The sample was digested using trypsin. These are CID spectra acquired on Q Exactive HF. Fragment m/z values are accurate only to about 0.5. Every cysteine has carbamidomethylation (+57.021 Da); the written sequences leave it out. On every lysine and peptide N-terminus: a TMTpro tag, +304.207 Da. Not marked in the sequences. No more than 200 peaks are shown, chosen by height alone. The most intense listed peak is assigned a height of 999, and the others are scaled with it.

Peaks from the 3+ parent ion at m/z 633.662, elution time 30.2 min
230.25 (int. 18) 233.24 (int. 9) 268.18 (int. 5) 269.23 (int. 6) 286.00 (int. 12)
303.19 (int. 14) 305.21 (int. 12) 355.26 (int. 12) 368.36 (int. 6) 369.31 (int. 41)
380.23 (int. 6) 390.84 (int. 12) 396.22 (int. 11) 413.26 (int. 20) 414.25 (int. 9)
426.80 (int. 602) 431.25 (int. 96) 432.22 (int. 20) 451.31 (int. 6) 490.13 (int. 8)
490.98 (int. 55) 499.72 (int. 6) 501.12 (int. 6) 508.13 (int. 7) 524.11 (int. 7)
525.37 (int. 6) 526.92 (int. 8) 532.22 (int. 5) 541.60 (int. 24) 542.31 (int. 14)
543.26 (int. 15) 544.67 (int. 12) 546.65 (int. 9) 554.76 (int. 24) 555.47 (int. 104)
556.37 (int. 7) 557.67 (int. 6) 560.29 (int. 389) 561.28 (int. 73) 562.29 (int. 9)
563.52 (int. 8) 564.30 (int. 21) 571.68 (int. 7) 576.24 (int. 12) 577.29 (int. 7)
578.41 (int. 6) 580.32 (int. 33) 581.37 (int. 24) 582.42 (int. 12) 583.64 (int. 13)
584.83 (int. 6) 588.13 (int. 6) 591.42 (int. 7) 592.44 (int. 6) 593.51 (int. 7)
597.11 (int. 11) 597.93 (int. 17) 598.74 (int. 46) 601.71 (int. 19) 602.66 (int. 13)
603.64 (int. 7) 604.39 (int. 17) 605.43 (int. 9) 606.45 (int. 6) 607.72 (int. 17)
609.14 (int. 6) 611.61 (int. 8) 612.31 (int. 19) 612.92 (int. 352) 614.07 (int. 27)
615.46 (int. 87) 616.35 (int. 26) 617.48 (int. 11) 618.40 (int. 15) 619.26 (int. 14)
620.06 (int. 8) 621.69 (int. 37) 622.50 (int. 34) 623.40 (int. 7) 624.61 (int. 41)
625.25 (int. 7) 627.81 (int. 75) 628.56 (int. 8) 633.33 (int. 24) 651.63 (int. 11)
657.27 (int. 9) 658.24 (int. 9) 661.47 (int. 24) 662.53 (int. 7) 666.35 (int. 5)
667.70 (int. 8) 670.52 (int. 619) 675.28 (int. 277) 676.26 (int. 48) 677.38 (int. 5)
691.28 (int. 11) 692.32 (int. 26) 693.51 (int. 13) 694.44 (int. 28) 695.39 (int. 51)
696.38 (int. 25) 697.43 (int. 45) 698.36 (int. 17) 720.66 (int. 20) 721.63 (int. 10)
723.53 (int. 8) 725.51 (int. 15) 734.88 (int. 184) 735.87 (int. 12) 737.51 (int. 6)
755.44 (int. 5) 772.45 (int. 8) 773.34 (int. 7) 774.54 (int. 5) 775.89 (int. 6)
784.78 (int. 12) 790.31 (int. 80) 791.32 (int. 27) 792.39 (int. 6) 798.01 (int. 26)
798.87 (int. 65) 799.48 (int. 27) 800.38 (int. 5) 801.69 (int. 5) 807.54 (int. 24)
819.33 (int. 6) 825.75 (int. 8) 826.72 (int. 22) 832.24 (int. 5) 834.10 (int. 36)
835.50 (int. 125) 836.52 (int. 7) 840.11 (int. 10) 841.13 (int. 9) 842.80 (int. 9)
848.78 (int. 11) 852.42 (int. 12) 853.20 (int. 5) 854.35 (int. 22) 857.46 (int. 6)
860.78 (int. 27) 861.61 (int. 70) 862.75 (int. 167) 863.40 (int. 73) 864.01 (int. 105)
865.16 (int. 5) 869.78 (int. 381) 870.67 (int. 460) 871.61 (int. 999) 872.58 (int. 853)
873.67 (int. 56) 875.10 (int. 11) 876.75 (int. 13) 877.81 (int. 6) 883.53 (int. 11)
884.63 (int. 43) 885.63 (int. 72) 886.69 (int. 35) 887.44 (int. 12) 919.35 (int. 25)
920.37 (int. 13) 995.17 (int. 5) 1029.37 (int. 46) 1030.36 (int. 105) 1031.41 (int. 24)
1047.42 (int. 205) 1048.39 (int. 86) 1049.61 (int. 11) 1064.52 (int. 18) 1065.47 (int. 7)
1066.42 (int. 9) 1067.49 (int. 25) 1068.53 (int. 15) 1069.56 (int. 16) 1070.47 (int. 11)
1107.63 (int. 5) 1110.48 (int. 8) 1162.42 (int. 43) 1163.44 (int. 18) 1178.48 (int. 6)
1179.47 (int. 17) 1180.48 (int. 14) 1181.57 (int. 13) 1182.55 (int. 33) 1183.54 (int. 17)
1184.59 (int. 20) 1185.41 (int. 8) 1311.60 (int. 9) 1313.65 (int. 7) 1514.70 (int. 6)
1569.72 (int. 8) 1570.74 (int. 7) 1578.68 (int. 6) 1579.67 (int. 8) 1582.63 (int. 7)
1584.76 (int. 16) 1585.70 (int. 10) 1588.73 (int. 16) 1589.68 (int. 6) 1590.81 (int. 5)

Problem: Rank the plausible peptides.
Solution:
* KDQEDDEQQR 99%

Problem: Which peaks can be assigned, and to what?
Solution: 431.25: y3 | 560.29: y4 | 675.28: y5 | 790.31: y6 | 919.35: y7 | 1047.42: y8 | 1162.42: y9 | 369.31: b1^2+ | 426.80: b2^2+ | 490.98: b3^2+ | 555.47: b4^2+ | 612.92: b5^2+ | 670.52: b6^2+ | 734.88: b7^2+ | 798.87: b8^2+ | 862.75: b9^2+ | 1029.37: y8-18 | 1030.36: y8-17 | 835.50: b2-17 | 661.47: b6-18^2+ | 432.22: y3 M+1 | 561.28: y4 M+1 | 676.26: y5 M+1 | 791.32: y6 M+1 | 836.52: b2-17 M+1 | 920.37: y7 M+1 | 1031.41: y8-17 M+1 | 1048.39: y8 M+1 | 1163.44: y9 M+1

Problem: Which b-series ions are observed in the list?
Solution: b1, b2, b3, b4, b5, b6, b7, b8 and b9.

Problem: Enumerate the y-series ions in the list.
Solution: y3, y4, y5, y6, y7, y8 and y9.